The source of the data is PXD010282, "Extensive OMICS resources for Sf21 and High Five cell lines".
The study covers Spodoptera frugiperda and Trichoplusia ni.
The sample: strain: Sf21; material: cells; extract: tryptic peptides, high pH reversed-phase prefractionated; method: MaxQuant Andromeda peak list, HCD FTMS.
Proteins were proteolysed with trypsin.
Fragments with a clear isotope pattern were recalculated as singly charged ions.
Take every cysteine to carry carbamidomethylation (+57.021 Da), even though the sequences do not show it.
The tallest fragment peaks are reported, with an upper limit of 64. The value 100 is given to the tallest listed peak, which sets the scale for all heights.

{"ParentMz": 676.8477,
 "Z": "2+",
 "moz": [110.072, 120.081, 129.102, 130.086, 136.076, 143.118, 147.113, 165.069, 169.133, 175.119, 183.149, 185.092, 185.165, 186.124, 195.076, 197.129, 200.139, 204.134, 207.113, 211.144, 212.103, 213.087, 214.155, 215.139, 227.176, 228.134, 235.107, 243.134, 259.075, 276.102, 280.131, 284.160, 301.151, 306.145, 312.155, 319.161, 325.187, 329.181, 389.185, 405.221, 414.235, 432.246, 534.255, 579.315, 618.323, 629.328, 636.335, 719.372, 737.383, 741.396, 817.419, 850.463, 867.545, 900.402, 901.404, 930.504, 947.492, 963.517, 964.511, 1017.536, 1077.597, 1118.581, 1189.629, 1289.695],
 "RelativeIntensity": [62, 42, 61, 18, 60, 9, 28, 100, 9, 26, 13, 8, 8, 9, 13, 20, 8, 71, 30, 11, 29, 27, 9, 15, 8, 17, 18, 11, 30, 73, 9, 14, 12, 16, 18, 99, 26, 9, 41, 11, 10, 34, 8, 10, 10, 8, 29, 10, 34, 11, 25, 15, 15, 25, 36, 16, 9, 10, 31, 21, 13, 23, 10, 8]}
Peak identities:
147.113: y1
204.134: y2
319.161: y3
432.246: y4
579.315: y5
636.335: y6
737.383: y7
850.463: y8
964.511: y9
1077.597: y10
276.102: b2
389.185: b3
129.102: y1-H2O
130.086: y1-NH3
186.124: y2-H2O
301.151: y3-H2O
414.235: y4-H2O
719.372: y7-H2O
947.492: y9-NH3
212.103: b2-CH4SO
259.075: b2-NH3
325.187: b3-CH4SO
306.145: internal TGF
329.181: internal NLT
120.081: immonium F
Best hit: M(ox)QINLTGFLN(deam)GK
Estimated confidence: 99%
PTMs: oxidation on M1 and deamidation on N10; Elemental formula: C59H97N15O19S; Monoisotopic mass: 1351.6806 Da; Precursor error: +0.2 ppm; Intensity explained: 50%; Backbone bonds with an ion: 10 of 11; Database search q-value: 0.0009; Observed mass: 1351.681 Da; Order not fixed by the main ion series: M1-Q2